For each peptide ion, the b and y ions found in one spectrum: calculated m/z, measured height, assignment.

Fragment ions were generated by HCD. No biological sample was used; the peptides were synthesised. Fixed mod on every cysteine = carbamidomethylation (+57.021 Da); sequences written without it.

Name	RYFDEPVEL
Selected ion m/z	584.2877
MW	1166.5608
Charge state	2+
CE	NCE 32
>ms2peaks
[132.10,0.18] <y1>
[261.14,0.05] <y2>
[320.17,0.01] <b2>
[356.16,0.03] <b5++>
[404.68,0.03] <b6++>
[457.27,0.02] <y4>
[467.24,0.03] <b3>
[582.27,0.32] <b4>
[711.31,1.00] <b5>
[808.36,0.06] <b6>
[907.43,0.53] <b7>
[1036.47,0.22] <b8>

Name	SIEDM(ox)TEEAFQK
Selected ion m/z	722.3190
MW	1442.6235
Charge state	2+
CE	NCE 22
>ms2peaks
[147.11,0.34] <y1>
[201.12,1.00] <b2>
[275.17,0.35] <y2>
[330.17,0.37] <b3>
[422.24,0.44] <y3>
[445.19,0.17] <b4>
[493.28,0.40] <y4>
[500.23,0.07] <y8++>
[557.74,0.07] <y9++>
[592.23,0.15] <b5>
[622.26,0.90] <y10++>
[678.80,0.07] <y11++>
[693.28,0.09] <b6>
[751.36,0.28] <y6>
[822.32,0.07] <b7>
[852.41,0.40] <y7>
[951.36,0.10] <b8>
[999.45,0.21] <y8>
[1022.40,0.10] <b9>
[1114.47,0.62] <y9>
[1169.47,0.08] <b10>
[1243.51,0.77] <y10>
[1297.53,0.09] <b11>

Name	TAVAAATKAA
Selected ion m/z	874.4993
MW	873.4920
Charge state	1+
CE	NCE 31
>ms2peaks
[272.16,0.48] <b3>
[289.19,0.37] <y3>
[343.20,0.35] <b4>
[390.23,0.50] <y4>
[414.23,0.95] <b5>
[461.27,0.29] <y5>
[485.27,0.64] <b6>
[586.32,0.37] <b7>
[603.35,0.25] <y7>
[714.41,0.23] <b8>
[785.45,1.00] <b9>

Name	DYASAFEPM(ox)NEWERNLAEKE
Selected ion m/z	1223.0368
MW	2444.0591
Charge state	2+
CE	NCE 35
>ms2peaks
[276.16,0.81] <y2>
[279.10,1.00] <b2>
[350.13,0.73] <b3>
[405.20,0.13] <y3>
[437.17,0.27] <b4>
[476.24,0.25] <y4>
[508.20,0.28] <b5>
[655.27,0.14] <b6>
[784.31,0.10] <b7>
[831.38,0.41] <y13++>
[859.46,0.28] <y7>
[988.51,0.15] <y8>
[1174.59,0.23] <y9>
[1303.63,0.09] <y10>
[1417.67,0.08] <y11>

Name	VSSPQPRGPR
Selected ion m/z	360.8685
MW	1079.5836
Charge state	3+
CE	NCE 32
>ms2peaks
[175.12,0.21] <y1>
[187.11,0.07] <b2>
[272.17,0.02] <y2>
[291.68,0.10] <y5++>
[329.19,0.06] <y3>
[355.71,0.03] <y6++>
[404.23,0.42] <y7++>
[447.75,0.45] <y8++>
[491.26,1.00] <y9++>
[582.35,0.07] <y5>
[710.41,0.01] <y6>
[807.46,0.02] <y7>